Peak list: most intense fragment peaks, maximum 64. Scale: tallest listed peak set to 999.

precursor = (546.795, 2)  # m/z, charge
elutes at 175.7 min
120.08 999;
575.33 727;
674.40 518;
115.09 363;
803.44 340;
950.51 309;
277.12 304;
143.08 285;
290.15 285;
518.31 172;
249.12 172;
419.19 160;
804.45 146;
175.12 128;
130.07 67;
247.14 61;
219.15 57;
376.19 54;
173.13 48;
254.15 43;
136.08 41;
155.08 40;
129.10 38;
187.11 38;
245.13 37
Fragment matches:
a1 115.09
immonium F 120.08
b1 143.08
GP internal 155.08
y1 175.12
VF-CO internal 219.15
VF internal 247.14
FE-CO internal 249.12
VGP internal 254.15
FE internal 277.12
b2 290.15
FEV internal 376.19
b3 419.19
y4 518.31
y5 575.33
y6 674.40
y7 803.44
y8 950.51
Top hit: [+43.0058]-VFEVGPVFR (prob. 85%) or other (prob. 15%)
Mods: carbamylation on the N-terminus
Molecular formula: C52H77N13O13
Calculated monoisotopic mass: 1091.5764 Da
Intensity explained: 92%

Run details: Proteins were digested with trypsin. Recorded on Q Exactive.